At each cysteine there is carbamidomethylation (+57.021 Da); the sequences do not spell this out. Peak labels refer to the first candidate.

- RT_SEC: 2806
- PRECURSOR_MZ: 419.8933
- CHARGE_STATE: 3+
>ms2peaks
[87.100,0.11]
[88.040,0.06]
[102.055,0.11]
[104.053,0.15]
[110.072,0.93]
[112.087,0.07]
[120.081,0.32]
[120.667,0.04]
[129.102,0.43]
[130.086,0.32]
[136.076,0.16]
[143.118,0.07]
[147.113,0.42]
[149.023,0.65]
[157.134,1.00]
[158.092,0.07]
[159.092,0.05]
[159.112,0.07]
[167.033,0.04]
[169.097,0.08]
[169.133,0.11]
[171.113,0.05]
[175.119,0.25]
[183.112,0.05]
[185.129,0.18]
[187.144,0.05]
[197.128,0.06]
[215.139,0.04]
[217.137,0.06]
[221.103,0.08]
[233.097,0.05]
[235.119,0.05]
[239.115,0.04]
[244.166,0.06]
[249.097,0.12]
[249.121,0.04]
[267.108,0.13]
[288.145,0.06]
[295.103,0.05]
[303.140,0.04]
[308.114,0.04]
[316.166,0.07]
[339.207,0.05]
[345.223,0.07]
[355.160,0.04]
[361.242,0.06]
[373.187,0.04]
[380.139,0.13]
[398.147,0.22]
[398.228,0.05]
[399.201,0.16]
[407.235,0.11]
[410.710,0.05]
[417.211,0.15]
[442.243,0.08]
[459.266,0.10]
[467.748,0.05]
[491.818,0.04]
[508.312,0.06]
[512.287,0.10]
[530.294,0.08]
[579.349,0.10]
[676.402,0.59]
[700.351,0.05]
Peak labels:
mz,ion
102.06,imm. E
104.05,imm. M
110.07,imm. H
120.08,imm. F
129.10,y1-H2O
130.09,y1-NH3
147.11,y1
157.13,a2
169.10,int(PA)
185.13,b2
187.14,int(TL-CO)
197.13,int(TL-H2O)
215.14,int(TL)
235.12,int(HP)
239.12,int(EH-CO)
249.10,int(EH-H2O)
249.12,int(FT)
267.11,int(EH)
316.17,b3
361.24,y3
380.14,int(MEH-H2O)
398.15,int(MEH)
398.23,y7-H2O++
407.24,y7++
417.21,int(PAFT)
508.31,y4
530.29,int(PAFTL)
579.35,y5
676.40,y6
Best candidate: ALMEHPAFTLK (99%)
PTMs: none | Formula: C58H92N14O15S | Calculated monoisotopic mass: 1256.6587 Da | Precursor error: -0.5 ppm | Intensity explained: 66% | Precursor neutral mass: 1256.658 Da | Order taken from the database: A1-L2, T9-L10

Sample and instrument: The sample was digested using trypsin. Fragmentation was carried out by HCD, with Q Exactive as the instrument.